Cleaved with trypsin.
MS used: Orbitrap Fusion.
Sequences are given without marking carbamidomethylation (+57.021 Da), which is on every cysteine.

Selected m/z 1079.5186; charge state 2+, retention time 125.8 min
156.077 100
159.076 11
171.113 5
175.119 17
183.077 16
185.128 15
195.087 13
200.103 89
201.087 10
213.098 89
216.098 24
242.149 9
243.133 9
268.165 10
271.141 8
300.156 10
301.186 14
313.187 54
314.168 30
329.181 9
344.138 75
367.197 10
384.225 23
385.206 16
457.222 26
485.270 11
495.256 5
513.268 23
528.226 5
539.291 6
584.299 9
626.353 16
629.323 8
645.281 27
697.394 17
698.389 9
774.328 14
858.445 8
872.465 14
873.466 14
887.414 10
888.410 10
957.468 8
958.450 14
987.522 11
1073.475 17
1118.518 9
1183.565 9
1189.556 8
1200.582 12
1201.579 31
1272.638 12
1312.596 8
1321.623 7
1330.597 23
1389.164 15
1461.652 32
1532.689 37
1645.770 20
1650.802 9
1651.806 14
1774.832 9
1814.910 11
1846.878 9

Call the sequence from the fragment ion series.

Precursor neutral mass is 2157.023 Da (m/z 1079.5186, charge state 2+).

Beginning at water plus a proton (19.018), read the y ions from the C-terminus:
y1 156.077: +137.059 = H
y2 213.098: +57.021 = G
y3 344.138: +131.040 = M
y4 457.222: +113.084 = L/I
y6 645.281: +188.059 = possibly G + M (order not shown)
y7 774.328: +129.047 = E
y8 887.414: +113.086 = L/I
y9 958.450: +71.036 = A
y10 1073.475: +115.025 = D
y11 1201.579: +128.104 = K
y13 1461.652: +260.073 = possibly E + M (order not shown)
y14 1532.689: +71.037 = A
y15 1645.770: +113.081 = L/I
y16 1774.832: +129.062 = E
Delta (MH+ - last y): 383.20 = an open gap

b series | from N-terminus | start H+ (1.007):
b2 200.103: +199.096 = possibly A + Q (order not shown)
b3 313.187: +113.084 = L/I
b4 384.225: +71.038 = A
b5 513.268: +129.043 = E
b6 626.353: +113.085 = L/I
b7 697.394: +71.041 = A
b9 957.468: +260.074 = possibly E + M (order not shown)
b11 1200.582: +243.114 = possibly D + K, or G + W, or R + S (order not shown)
b 1814.910: +614.328 = an open gap
From the final b ion to the whole peptide (MH+ minus water): 325.11 = an open gap

These steps get as far as <199.096>LAELA<260.074>KDALE<188.059>LMGH, leaving the gaps open. Mass does not tell L from I, so L stands for either.

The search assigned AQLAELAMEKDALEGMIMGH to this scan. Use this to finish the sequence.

199.096: AQ, 199.096 by calculation
260.074: ME, 260.083 by calculation
188.059: GM, 188.062 by calculation
Total: 2157.027 Da calculated, 2157.023 Da from the precursor.

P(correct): 0.99
Peak identities: 156.077 -> y1; 213.098 -> y2; 344.138 -> y3; 457.222 -> y4; 645.281 -> y6; 774.328 -> y7; 887.414 -> y8; 958.450 -> y9; 1073.475 -> y10; 1201.579 -> y11; 1330.597 -> y12; 1461.652 -> y13; 1532.689 -> y14; 1645.770 -> y15; 1774.832 -> y16; 200.103 -> b2; 313.187 -> b3; 384.225 -> b4; 513.268 -> b5; 626.353 -> b6; 697.394 -> b7; 957.468 -> b9; 1200.582 -> b11; 1814.910 -> b17; 195.087 -> y2-18; 1312.596 -> y12-18; 183.077 -> b2-17; 367.197 -> b4-17; 495.256 -> b5-18; 1183.565 -> b11-17; 485.270 -> a5; 185.128 -> internal-LA; 201.087 -> internal-AE; 242.149 -> internal-QL; 243.133 -> internal-EL; 300.156 -> internal-DAL; 314.168 -> internal-LAE; 385.206 -> internal-AELA; 888.410 -> y8+i